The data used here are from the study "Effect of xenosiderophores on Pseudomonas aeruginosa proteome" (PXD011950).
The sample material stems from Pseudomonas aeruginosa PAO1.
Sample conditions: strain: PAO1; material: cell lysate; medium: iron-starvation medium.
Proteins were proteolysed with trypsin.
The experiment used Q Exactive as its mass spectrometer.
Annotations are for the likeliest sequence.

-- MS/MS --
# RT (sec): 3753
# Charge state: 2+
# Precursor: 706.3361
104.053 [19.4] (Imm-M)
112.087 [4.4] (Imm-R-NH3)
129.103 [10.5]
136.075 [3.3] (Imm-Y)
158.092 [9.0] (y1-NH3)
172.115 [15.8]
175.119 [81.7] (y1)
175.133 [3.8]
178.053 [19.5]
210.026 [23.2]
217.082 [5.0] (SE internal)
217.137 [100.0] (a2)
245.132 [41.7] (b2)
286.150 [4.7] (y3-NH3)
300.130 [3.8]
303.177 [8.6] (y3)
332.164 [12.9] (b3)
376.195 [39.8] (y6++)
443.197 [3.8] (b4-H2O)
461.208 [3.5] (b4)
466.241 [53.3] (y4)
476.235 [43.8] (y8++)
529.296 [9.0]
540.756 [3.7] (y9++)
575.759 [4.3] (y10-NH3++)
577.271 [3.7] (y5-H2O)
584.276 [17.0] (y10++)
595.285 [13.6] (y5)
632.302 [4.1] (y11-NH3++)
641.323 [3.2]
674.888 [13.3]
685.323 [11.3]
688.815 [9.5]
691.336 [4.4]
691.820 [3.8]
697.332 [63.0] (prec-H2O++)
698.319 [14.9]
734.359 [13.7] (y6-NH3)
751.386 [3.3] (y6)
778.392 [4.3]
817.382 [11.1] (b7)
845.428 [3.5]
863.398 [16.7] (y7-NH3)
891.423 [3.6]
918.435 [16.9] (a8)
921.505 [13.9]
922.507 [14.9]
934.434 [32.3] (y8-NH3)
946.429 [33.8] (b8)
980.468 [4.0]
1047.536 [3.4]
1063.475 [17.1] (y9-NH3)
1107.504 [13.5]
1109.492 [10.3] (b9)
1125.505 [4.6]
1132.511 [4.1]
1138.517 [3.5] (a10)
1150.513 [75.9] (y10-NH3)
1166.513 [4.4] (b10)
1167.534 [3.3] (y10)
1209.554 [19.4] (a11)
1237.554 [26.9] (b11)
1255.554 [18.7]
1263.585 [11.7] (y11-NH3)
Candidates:
- MLSEAEREYGAR (99%)
Mods: none
Chemical formula: C58H94N18O21S
Calculated mass: 1410.6562 Da
Precursor error: +1.1 ppm
Explained intensity: 78%
Source protein: PvdO (pvdO, Q9I185)